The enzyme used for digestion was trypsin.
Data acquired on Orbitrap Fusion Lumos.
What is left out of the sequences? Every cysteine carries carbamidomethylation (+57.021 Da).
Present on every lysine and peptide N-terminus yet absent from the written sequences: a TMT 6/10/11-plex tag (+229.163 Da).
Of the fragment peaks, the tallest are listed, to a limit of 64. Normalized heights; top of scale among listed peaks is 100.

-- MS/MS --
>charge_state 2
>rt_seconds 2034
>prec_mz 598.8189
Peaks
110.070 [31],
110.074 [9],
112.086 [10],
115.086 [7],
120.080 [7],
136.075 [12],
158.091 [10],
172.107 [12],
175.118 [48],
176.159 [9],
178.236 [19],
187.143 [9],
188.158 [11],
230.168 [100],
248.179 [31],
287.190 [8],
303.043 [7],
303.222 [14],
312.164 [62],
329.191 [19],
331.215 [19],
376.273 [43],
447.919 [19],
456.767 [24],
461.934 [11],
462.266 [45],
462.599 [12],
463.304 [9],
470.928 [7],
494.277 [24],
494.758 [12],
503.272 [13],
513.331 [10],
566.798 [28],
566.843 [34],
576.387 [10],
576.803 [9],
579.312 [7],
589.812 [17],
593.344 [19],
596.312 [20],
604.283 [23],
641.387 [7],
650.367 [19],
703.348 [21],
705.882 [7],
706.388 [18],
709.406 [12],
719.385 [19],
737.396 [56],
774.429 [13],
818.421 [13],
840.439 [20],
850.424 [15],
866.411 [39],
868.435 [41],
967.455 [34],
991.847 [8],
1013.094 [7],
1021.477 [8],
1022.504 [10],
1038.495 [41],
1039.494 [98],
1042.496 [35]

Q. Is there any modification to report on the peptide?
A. No, none.

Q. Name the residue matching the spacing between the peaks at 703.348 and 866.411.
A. A residue mass of 163.063, that of tyrosine (Y), matches the observed gap of 163.063.

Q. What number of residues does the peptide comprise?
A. 9 amino acid residues.

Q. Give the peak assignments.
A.
- 175.118: y1 +R
- 329.191: y3 +PG
- 604.283: y6 +GSM
- 703.348: y7 +V
- 866.411: y8 +Y
- 331.215: b1 +T
- 494.277: b2 +Y
- 593.344: b3 +V
- 650.367: b4 +G
- 737.396: b5 +S
- 868.435: b6 +M
- 1022.504: b8 +PG
- 158.091: y1-NH3
- 312.164: y3-NH3
- 719.385: b5-H2O
- 850.424: b6-H2O
- 303.222: a1
- 709.406: a5
- 840.439: a6
- 589.812: p-H2O++
- 112.086: R-NH3 immonium
- 136.075: Y immonium
- 230.168: cleaved tag

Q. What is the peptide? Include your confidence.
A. TYVGSMPGR [99%]

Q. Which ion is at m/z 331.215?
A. You are looking at b1 at m/z 331.215, which corresponds to the first residue (T), charge 1+.

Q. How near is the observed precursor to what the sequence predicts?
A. The computed m/z is 598.8184; the error is therefore +0.8 ppm.